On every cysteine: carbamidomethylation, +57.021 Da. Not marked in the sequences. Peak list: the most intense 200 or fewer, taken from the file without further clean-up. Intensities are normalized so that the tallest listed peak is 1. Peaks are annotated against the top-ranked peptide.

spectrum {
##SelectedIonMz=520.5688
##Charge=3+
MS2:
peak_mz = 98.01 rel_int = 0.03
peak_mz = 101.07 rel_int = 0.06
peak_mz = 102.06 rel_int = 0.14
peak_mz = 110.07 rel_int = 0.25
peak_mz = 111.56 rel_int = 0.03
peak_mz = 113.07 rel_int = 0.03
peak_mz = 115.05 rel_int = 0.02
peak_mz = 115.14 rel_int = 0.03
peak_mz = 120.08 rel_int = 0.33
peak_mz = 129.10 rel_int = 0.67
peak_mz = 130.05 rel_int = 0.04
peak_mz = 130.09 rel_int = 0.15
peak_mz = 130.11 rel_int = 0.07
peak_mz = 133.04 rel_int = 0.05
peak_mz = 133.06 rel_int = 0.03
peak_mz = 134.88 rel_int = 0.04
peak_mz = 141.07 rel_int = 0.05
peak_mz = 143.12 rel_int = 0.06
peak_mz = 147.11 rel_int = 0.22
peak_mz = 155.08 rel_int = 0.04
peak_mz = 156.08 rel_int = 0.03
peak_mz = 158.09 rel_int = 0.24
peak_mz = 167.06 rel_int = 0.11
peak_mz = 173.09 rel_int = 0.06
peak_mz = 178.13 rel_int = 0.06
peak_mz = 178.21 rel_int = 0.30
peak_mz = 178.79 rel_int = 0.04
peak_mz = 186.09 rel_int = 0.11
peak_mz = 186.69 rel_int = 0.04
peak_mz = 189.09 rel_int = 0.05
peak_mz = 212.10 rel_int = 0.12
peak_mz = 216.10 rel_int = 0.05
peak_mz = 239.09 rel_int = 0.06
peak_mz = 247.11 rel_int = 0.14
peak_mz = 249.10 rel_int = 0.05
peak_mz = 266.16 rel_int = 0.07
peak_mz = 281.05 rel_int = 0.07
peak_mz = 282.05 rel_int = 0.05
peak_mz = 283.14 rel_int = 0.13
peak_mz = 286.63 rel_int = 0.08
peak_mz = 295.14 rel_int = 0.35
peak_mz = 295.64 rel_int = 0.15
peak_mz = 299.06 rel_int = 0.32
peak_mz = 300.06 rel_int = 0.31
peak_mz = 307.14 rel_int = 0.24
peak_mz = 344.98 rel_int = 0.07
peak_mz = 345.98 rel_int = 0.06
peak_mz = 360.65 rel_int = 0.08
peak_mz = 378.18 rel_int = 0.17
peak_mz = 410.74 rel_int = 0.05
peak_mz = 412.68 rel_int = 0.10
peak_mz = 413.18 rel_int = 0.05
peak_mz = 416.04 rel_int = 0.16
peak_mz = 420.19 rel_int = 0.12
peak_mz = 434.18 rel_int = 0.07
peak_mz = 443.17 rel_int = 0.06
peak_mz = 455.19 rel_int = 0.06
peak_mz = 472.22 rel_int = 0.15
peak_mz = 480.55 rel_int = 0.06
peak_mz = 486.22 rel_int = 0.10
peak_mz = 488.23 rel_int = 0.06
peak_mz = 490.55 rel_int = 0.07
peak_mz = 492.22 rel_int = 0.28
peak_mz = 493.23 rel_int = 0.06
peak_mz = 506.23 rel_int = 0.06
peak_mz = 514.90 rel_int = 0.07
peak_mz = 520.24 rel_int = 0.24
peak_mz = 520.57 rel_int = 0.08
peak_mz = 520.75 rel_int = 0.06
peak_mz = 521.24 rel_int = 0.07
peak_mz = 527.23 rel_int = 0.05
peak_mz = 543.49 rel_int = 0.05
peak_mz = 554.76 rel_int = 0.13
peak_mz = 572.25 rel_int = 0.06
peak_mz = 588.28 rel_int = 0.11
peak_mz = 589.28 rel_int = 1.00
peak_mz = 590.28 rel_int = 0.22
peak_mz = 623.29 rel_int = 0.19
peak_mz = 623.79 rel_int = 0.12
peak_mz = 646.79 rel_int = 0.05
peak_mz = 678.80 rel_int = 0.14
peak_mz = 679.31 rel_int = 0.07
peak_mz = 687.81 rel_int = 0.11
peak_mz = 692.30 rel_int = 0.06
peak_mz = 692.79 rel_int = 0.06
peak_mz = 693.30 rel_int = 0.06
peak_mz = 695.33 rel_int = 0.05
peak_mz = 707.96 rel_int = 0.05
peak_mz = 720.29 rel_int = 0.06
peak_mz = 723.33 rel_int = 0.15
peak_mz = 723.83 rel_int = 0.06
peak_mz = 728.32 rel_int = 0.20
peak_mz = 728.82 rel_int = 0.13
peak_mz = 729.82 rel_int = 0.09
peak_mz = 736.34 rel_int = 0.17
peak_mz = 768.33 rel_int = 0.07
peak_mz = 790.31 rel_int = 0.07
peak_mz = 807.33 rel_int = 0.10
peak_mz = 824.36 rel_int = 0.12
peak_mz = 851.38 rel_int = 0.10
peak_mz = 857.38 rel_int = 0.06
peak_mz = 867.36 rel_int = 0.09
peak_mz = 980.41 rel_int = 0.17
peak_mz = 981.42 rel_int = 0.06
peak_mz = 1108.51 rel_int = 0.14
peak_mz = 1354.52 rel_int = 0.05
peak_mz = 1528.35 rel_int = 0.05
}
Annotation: imm. E 102.06 | imm. H 110.07 | imm. F 120.08 | y1-H2O 129.10 | y1-NH3 130.09 | y1-H2O 13C 130.11 | imm. C(cam) 133.04 | y1 147.11 | a2 158.09 | b2 186.09 | int PN 212.10 | int HK 266.16 | int PNA 283.14 | y5-NH3²⁺ 286.63 | y5²⁺ 295.14 | y5²⁺ 13C 295.64 | y2 307.14 | y3 378.18 | b7²⁺ 412.68 | b7²⁺ 13C 413.18 | b4-H2O 434.18 | int PNAC 443.17 | b8²⁺ 486.22 | y4 492.22 | y4 13C 493.23 | parent-NH3³⁺ 514.90 | int KEDF 520.24 | parent³⁺ 520.57 | int KEDF 13C 521.24 | y9²⁺ 554.76 | y5-NH3 572.25 | y5 589.28 | y5 13C 590.28 | y10²⁺ 623.29 | y10²⁺ 13C 623.79 | y11-H2O²⁺ 678.80 | y11-H2O²⁺ 13C 679.31 | y11²⁺ 687.81 | b6-NH3 692.30 | y12²⁺ 723.33 | y12²⁺ 13C 723.83 | y6 736.34 | b7-NH3 807.33 | b7 824.36 | y7 851.38 | y8 980.41 | y8 13C 981.42 | y9 1108.51
Top hit: NAEHKEDFPNACK - 99%
Mass error: +0.7 ppm
Backbone bonds with an ion: 12 of 12
Order not fixed by the main ion series: none

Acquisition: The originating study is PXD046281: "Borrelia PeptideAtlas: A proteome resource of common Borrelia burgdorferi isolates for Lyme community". Taxon: Borreliella burgdorferi. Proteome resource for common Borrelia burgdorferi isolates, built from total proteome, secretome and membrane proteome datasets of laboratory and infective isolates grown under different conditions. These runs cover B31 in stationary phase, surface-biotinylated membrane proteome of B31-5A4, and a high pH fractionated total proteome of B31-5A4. Conditions of this sample: run type: fraction series; strain: B31-5A4; extract: total proteome, high pH reversed-phase fractionation; fraction: fraction 7.